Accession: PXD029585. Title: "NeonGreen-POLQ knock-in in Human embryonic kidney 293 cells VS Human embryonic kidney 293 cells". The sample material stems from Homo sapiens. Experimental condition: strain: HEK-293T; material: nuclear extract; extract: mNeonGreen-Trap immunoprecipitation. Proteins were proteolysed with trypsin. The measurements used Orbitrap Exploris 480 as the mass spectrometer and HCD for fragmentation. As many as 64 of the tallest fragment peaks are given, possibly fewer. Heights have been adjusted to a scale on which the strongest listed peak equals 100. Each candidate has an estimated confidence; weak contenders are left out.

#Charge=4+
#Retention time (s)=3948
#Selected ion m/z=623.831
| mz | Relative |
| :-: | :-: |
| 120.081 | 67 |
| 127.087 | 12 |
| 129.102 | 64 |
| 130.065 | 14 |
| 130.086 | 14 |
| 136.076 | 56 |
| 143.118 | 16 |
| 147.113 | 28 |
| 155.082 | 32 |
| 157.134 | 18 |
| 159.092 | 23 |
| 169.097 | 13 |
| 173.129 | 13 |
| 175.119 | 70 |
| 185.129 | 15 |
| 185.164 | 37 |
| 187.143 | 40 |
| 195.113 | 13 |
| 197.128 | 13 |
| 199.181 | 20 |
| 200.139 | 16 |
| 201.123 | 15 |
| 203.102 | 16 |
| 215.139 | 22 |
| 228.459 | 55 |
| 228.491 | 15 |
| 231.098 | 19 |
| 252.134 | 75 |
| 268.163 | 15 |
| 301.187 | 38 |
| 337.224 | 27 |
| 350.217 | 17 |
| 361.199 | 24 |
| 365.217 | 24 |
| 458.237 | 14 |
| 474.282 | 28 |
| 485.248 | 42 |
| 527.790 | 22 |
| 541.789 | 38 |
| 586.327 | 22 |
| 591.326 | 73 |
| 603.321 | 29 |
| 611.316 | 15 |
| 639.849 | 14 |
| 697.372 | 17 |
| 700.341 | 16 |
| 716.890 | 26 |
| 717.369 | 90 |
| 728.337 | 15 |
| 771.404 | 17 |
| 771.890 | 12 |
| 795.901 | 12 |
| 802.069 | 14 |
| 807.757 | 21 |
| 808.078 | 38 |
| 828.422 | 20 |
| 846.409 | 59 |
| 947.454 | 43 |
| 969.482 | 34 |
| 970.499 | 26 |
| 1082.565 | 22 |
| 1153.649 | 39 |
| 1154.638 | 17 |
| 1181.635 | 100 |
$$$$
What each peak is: 1181.635 = b10; 717.369 = y5; 252.134 = int. PPG; 591.326 = b10++; 175.119 = y1; 846.409 = y6; 136.076 = immonium Y; 947.454 = y7; 485.248 = b8++; 187.143 = int. LT-CO; 1153.649 = a10; 541.789 = b9++; 185.164 = a2; 969.482 = b8; 155.082 = int. PG; 603.321 = y4; 474.282 = y3; 716.890 = b13++; 365.217 = int. PPGL; 361.199 = y2; 159.092 = immonium W; 215.139 = int. LT; 1082.565 = b9; 231.098 = int. TE; 697.372 = y12-NH3++; 350.217 = b3; 700.341 = y5-NH3; 203.102 = int. TE-CO; 268.163 = int. PGL; 639.849 = b11++; 197.128 = int. VP; 195.113 = int. PP; 127.087 = int. PG-CO
Suggested sequence: IVHDYRQGIVPPGLTENELWR
ID confidence: 99%
Mods: none
Formula: C113H174N32O32
Calculated mass: 2491.2972 Da
Bond coverage: 13 of 20
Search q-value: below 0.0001
Organism: Homo sapiens
Order taken from the database: I1-H3, D4-G8, P12-G13